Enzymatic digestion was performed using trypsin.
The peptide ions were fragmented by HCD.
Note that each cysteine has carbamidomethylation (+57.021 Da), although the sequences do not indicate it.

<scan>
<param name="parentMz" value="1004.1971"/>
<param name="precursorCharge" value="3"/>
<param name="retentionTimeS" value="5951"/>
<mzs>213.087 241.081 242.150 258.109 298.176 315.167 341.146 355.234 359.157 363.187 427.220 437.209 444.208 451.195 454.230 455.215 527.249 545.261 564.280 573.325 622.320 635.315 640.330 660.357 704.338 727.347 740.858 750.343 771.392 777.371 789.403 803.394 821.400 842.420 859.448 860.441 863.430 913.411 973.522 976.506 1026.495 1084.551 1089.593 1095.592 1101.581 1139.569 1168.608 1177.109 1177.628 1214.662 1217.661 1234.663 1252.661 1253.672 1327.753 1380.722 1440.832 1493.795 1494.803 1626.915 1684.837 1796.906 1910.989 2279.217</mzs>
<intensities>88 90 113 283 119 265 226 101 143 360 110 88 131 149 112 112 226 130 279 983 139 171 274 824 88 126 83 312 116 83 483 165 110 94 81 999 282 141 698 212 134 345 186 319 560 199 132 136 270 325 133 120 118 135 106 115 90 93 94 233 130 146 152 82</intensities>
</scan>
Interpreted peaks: int. IQ at 242.15 | int. QE at 258.11 | int. SPL at 298.18 | b3 at 315.17 | int. QET-H2O at 341.15 | int. LIQ at 355.23 | int. QET at 359.16 | y3 at 363.19 | int. Q(+0.98)SPL at 427.22 | b4 at 444.21 | int. PSEH at 451.20 | b5-H2O at 527.25 | b5 at 545.26 | int. PSEHI at 564.28 | y5 at 573.33 | int. PSEHIA at 635.32 | b6-H2O at 640.33 | y6 at 660.36 | y7-H2O at 771.39 | b14-NH3++ at 777.37 | y7 at 789.40 | b7-H2O at 803.39 | b7 at 821.40 | b15++ at 842.42 | y8 at 860.44 | y9 at 973.52 | y10-NH3 at 1084.55 | y20++ at 1095.59 | y10 at 1101.58 | y21-NH3++ at 1168.61 | y21++ at 1177.11 | y11 at 1214.66 | y12 at 1327.75 | y13 at 1440.83 | y15 at 1626.92 | b16 at 1796.91
Putative IDs:
#1 SVQETLYPSEHIADLLIQLAQ(+0.98)SPLSEK - confident, 99%
Formula: C134H216N32O46; Bonds covered: 16 of 26; Measured neutral mass: 3009.569 Da; Order taken from the database: S1-Q3, P8-I12, A13-D14, P23-L24, S25-K27